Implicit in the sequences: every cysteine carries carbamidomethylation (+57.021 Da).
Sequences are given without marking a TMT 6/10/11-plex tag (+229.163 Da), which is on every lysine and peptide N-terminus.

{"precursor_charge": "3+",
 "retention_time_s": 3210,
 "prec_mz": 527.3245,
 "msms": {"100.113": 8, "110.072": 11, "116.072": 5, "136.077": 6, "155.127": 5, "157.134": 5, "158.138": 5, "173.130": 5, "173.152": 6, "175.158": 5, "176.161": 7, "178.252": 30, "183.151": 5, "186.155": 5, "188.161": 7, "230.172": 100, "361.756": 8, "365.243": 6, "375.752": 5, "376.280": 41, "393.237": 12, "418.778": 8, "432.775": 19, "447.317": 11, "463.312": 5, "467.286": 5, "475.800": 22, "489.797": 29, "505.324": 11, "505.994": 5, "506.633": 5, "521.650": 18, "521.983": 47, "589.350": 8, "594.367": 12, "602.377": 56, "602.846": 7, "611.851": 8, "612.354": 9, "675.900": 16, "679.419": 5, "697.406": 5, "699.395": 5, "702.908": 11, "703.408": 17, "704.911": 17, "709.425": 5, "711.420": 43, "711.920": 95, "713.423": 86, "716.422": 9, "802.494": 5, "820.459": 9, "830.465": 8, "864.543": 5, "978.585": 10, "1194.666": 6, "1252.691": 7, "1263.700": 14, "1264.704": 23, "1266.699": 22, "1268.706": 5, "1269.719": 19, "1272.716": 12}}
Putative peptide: YKNNPEK (almost certain)
Theoretical neutral mass: 1578.9338 Da; Precursor error: +11.3 ppm; Backbone bonds with an ion: 6 of 6; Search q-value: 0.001; Stretches of unproven order: none
Ions assigned:
230.172 whole tag
602.377 y3
376.280 y1
489.797 b4 2+
432.775 b3 2+
521.650 p-NH3 3+
594.367 y6 2+
393.237 b1
505.324 y2
978.585 b4
716.422 y4
830.465 y5
602.846 b6 2+
365.243 a1
136.077 immonium Y
864.543 b3
375.752 b2 2+
699.395 y4-NH3

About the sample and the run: This one is from Desulfitobacterium hafniense DCB-2. The sample: strain: DCB-2; material: cells; extract: OFF-Gel peptide fraction; fraction: 11. The digesting enzyme was trypsin. Measured on Orbitrap Fusion Lumos (HCD).